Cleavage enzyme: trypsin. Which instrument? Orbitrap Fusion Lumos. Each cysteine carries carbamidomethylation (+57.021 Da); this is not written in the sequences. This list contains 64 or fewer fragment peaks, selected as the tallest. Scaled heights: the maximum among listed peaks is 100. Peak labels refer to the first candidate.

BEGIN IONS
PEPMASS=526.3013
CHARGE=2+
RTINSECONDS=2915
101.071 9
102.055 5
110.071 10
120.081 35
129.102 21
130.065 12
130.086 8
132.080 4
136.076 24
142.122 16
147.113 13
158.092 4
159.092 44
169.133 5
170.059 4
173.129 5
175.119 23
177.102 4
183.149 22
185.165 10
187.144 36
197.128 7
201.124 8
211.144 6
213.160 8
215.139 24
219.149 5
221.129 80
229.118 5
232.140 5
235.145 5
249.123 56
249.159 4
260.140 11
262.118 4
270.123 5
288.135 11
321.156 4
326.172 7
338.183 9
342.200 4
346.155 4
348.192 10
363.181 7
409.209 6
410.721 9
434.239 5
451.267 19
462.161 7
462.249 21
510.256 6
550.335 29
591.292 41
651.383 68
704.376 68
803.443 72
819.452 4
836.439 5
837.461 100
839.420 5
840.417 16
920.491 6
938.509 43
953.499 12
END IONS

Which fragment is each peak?
175.119 y1 +R, 338.183 y2 +Y, 451.267 y3 +L, 550.335 y4 +V, 651.383 y5 +T, 837.461 y6 +W, 938.509 y7 +T, 215.139 b2 +IT, 158.092 y1-NH3, 321.156 y2-NH3, 434.239 y3-NH3, 819.452 y6-H2O, 410.721 y6-NH3^2, 920.491 y7-H2O, 197.128 b2-H2O, 187.144 a2, 173.129 int TV-CO, 185.165 int VL-CO, 201.124 int TV, 213.160 int VL, 260.140 int TW-CO, 270.123 int TW-H2O, 288.135 int TW, 136.076 imm(Y), 159.092 imm(W)

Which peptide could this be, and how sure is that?
ITWTVLYR (prob. 99%)
Likely co-fragmented peptide: TFVLEVMGR, 2+, precursor 526.28. Ions: 232.140 y2, 249.123 b2, 348.192 b3, 363.181 y3, 462.249 y4, 591.292 y5, 704.376 y6, 803.443 y7